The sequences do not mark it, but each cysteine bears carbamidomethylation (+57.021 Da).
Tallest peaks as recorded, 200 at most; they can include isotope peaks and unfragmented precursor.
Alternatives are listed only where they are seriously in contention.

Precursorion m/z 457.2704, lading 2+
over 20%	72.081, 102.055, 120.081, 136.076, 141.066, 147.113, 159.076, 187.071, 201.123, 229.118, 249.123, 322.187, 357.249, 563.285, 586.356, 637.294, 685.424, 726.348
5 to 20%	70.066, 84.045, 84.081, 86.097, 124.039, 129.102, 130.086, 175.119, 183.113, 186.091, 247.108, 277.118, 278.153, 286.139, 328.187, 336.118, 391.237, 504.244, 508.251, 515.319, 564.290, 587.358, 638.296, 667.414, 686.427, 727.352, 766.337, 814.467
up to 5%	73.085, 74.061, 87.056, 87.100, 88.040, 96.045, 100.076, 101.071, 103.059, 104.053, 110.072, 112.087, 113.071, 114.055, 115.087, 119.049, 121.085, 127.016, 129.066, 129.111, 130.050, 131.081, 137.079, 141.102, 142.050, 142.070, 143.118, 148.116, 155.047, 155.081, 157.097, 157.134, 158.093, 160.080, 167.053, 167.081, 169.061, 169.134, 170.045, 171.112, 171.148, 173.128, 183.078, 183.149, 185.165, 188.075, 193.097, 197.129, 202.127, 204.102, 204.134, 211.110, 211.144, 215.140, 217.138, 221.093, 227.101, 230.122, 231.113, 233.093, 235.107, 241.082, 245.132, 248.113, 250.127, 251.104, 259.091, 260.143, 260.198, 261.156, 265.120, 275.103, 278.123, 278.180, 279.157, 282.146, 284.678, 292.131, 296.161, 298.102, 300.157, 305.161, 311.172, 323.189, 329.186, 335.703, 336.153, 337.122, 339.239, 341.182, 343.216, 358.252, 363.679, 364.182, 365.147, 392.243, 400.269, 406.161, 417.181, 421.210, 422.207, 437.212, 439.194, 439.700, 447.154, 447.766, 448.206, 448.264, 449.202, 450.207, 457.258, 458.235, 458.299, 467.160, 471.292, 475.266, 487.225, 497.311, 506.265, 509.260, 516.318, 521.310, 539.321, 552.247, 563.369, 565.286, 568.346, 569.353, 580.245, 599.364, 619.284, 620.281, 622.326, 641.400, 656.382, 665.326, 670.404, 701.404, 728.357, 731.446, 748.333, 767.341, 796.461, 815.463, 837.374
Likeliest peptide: VEVAGTPLK (firm, 99%)
Observed mass: 912.526 Da
Order not fixed by the main ion series: G5-T6
Assigned peaks:
70.066,Imm-P
72.081,Imm-V
73.085,Imm-V M+1
74.061,Imm-T
84.045,Imm-E-H2O
84.081,Imm-K-NH3
86.097,Imm-L/I
87.100,Imm-L/I M+1
102.055,Imm-E
103.059,Imm-E M+1
129.102,y1-H2O
130.086,y1-NH3
147.113,y1
148.116,y1 M+1
201.123,a2
202.127,a2 M+1
211.110,b2-H2O
229.118,b2
230.122,b2 M+1
260.198,y2
282.146,EVA-H2O internal
284.678,y6-H2O^2
300.157,EVA internal
328.187,b3
339.239,y3-H2O
343.216,y7^2
357.249,y3
358.252,y3 M+1
448.264,precursor-H2O^2
497.311,y5-H2O
515.319,y5
516.318,y5 M+1
568.346,y6-H2O
569.353,y6-H2O M+1
586.356,y6
587.358,y6 M+1
667.414,y7-H2O
685.424,y7
686.427,y7 M+1
796.461,y8-H2O
814.467,y8
815.463,y8 M+1
Further peaks fit a co-eluting peptide: GEYGDLMK (2+), giving b2 187.071, y2 278.153, y3 391.237, y4 506.265, y5 563.285, y6 726.348

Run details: Species: Methylocystis hydrogenophila. Digestion protease: trypsin. Spectrometer: Q Exactive.